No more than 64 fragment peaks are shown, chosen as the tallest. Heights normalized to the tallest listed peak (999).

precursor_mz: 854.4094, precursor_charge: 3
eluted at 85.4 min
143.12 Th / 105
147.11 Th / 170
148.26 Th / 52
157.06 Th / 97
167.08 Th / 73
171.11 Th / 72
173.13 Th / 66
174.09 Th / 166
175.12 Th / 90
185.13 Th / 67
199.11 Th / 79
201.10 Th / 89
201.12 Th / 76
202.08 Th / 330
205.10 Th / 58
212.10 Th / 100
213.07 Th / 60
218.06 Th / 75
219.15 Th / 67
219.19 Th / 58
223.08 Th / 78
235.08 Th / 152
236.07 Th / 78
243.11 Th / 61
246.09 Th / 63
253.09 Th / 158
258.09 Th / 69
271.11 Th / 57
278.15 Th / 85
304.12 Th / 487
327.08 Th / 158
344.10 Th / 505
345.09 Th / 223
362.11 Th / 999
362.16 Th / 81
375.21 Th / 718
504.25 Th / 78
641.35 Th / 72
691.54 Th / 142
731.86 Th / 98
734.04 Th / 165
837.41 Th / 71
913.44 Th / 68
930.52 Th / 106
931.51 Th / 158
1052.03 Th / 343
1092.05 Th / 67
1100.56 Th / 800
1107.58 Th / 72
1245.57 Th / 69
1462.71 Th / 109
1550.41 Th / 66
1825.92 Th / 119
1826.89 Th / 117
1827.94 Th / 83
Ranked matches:
1. NSC[Carbamidomethyl]PPTSELLGSPDRLFWEPMK | 90%
Chemical formula: C113H173N29O35S2; Theoretical neutral mass: 2560.2090 Da; Precursor mass error: -1.0 ppm; Share of listed intensity explained: 61%; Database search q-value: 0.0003; Protein's organism: Bos taurus; Order not shown by the fragments: N1-S2, P5-L10, G11-L16, F17-W18
Fragment matches:
ion	m/z
y1	147.11
y2	278.15
y3	375.21
y4	504.25
y6	837.41
y12	1462.71
y12++	731.86
y18++	1052.03
y19++	1100.56
y19+++	734.04
b2	202.08
b3	362.11
y19-NH3++	1092.05
b3-H2O	344.10
b3-NH3	345.09
a2	174.09
int. LG-CO	143.12
int. LG	171.11
int. PT	199.11
int. C[Carbamidomethyl]P	258.09
int. PTSELL	641.35

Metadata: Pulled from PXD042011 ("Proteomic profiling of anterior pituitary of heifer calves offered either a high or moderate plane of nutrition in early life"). The sample comes from Bos taurus. Recorded for this sample: material: anterior pituitary; time: 21 weeks of age. Enzymatic digestion was performed using trypsin. Run on Q Exactive HF, fragmented with HCD.